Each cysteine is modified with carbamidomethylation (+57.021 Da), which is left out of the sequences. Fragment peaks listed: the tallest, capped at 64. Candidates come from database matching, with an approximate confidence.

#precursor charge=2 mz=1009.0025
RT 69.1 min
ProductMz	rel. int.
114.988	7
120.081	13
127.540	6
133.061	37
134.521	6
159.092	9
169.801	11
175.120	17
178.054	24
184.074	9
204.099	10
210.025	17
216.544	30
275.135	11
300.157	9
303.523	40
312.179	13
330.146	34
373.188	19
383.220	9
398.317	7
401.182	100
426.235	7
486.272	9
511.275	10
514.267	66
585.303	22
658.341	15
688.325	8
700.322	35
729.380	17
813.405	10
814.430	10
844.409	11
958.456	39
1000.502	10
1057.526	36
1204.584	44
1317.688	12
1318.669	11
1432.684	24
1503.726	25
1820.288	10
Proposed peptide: (pyro)-QFAALADLFVNDAFGAAHR
Est. probability: 99%
Calculated mass: 2015.9854 Da
Precursor mass error: +2.5 ppm
Share of listed intensity explained: 69%
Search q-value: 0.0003
Observed mass: 2015.990 Da
Residues the ladder does not order: Q1-A3, G15-A16
What each peak is: imm F = 120.081 | y1 = 175.120 | int(LAD) = 300.157 | y2 = 312.179 | b3 = 330.146 | a4 = 373.188 | y3 = 383.220 | b4 = 401.182 | a5 = 486.272 | y5 = 511.275 | b5 = 514.267 | b6 = 585.303 | y6 = 658.341 | b7 = 700.322 | y7 = 729.380 | b8 = 813.405 | y8 = 844.409 | y9 = 958.456 | p-NH3^2+ = 1000.502 | y10 = 1057.526 | y11 = 1204.584 | y12 = 1317.688 | y13 = 1432.684 | y14 = 1503.726

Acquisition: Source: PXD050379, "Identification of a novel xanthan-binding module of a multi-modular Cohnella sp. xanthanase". The sample was sourced from Cohnella sp. A xanthan-degrading Cohnella sp. isolate from spoiled food thickener was grown on LB, glucose mineral medium or xanthan mineral medium. Culture supernatant secretomes (three biological replicates per medium) were compared by label-free proteomics to find xanthan-induced enzymes, leading to the xanthanase CspXan9 and its novel CBM66 xanthan-binding module. The sample: strain: 56 VKM B-36720; genome: JAZDQE000000000; material: culture supernatant (secretome); extract: in-gel tryptic digest. The proteins underwent trypsin digestion. For these measurements the instrument was Q Exactive HF and fragmentation was done by HCD.